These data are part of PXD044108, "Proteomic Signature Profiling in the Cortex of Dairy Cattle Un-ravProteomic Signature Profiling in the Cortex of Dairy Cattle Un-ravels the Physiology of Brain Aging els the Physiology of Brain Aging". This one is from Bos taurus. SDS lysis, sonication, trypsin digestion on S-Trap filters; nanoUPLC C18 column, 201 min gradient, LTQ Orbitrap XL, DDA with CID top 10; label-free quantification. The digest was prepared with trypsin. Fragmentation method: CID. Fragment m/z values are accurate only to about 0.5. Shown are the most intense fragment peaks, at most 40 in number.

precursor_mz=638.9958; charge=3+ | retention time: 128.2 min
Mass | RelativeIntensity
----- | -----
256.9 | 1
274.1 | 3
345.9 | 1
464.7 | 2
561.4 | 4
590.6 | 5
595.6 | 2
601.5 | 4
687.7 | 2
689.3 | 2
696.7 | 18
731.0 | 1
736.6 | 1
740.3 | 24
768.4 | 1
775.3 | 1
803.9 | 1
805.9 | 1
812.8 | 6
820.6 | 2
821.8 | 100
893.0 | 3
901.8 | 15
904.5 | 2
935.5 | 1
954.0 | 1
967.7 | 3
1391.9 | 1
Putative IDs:
#1 IC[Carbamidomethyl]YSPDFETLKPGFLK | secure, 99%
Modifications: carbamidomethylation on C2; Share of listed intensity explained: 86%; From protein: Glutathione S-transferase (GSTM1, A4IFG0); Neutral mass: 1913.966 Da; Order not shown by the fragments: P5-D6, F7-L10, P12-K16
Peak annotations: 561.4 [y5], 689.3 [y6 +K], 590.6 [y10++], 1391.9 [y12 +PD], 696.7 [y12++], 464.7 [y12+++], 740.3 [y13++ +S], 821.8 [y14++ +Y], 901.8 [y15++ +C[Carbamidomethyl]], 601.5 [y15+++], 274.1 [b2 +IC[Carbamidomethyl]]